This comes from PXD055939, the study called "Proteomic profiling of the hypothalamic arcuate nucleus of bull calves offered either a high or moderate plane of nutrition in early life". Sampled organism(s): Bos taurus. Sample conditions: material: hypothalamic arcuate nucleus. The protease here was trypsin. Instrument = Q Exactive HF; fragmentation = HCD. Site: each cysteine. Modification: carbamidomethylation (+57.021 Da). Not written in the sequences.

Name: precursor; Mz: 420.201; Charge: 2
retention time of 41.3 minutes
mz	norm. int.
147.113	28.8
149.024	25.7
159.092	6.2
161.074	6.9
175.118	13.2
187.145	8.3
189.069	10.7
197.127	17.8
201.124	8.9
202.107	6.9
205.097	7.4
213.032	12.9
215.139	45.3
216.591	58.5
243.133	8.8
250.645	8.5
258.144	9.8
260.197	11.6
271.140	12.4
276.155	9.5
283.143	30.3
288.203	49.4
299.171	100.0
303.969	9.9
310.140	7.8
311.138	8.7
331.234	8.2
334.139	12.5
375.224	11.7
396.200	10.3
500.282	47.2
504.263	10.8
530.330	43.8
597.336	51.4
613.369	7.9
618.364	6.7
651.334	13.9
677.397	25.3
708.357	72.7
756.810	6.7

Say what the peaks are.
m/z 147.113: y1
m/z 276.155: y2
m/z 375.224: y3
m/z 504.263: y4
m/z 651.334: y5
m/z 708.357: y6
m/z 189.069: b2
m/z 258.144: y2-H2O
m/z 161.074: a2
m/z 334.139: GFE internal

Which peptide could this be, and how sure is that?
1. MGFEVEK | 99%

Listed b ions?
b2.

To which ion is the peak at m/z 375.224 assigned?
m/z 375.224 is assigned as y3, that is, the last 3 residues (VEK), charge 1+.